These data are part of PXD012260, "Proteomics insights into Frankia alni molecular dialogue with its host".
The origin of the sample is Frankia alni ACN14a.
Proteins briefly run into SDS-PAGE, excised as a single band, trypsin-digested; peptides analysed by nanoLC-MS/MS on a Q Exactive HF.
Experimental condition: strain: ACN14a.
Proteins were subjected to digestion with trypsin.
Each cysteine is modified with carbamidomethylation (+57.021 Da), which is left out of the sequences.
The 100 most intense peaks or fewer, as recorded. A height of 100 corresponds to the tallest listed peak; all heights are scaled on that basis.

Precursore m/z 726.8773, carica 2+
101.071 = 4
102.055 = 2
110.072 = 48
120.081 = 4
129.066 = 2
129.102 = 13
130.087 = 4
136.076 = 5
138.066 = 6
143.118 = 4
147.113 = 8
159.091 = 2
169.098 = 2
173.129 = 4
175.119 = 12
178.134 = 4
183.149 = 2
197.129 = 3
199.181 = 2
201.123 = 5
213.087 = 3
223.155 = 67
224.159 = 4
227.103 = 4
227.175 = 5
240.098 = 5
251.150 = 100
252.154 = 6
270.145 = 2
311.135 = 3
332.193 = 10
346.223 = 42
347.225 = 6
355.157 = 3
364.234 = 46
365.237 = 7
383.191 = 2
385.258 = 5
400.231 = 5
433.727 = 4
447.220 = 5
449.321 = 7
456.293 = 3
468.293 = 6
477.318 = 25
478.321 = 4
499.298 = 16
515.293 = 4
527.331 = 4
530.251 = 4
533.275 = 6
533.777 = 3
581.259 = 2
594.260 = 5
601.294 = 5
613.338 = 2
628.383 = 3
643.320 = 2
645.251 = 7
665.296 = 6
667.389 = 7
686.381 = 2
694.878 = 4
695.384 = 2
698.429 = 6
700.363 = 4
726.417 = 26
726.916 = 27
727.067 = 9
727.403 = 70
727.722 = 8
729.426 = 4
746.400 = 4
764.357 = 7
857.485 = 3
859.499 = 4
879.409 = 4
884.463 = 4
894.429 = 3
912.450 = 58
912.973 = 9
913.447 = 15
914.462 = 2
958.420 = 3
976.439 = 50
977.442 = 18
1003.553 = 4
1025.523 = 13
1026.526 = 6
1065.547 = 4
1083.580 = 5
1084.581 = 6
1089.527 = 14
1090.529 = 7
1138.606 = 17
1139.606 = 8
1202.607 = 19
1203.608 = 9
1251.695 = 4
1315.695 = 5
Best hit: HLIIPDVAM[Oxidation]DGQK
Est. probability: 0.99
Other contenders: n/a
Mods: oxidation on M9; Molecular formula: C63H105N17O20S; Calculated mass: 1451.7443 Da; Precursor error: -2.9 ppm; Matched intensity: 60%; Backbone bonds with an ion: 10 of 12; Protein: Probable adenylyltransferase/sulfurtransferase MoeZ (moeB, Q0RD00); Species: Frankia alni; Order not shown by the fragments: P5-D6, G11-Q12
Peaks accounted for:
  101.071 imm. Q
  110.072 imm. H
  129.102 y1-H2O
  130.087 y1-NH3
  147.113 y1
  199.181 internal LI-CO
  213.087 internal PD
  223.155 a2
  224.159 a2 isotope
  227.175 internal LI
  251.150 b2
  252.154 b2 isotope
  332.193 y3
  346.223 b3-H2O
  347.225 b3-H2O isotope
  364.234 b3
  365.237 b3 isotope
  383.191 internal PDVA
  447.220 y4
  449.321 a4
  477.318 b4
  478.321 b4 isotope
  594.260 y5
  601.294 y6-CH4SO
  645.251 internal PDVAM[Oxidation]D
  665.296 y6
  694.878 precursor-CH4SO 2+
  695.384 precursor-CH4SO 2+ isotope
  700.363 y7-CH4SO
  764.357 y7
  859.499 b8
  976.439 y9
  977.442 y9 isotope
  1025.523 y10-CH4SO
  1026.526 y10-CH4SO isotope
  1089.527 y10
  1090.529 y10 isotope
  1138.606 y11-CH4SO
  1139.606 y11-CH4SO isotope
  1202.607 y11
  1203.608 y11 isotope
  1251.695 y12-CH4SO
  1315.695 y12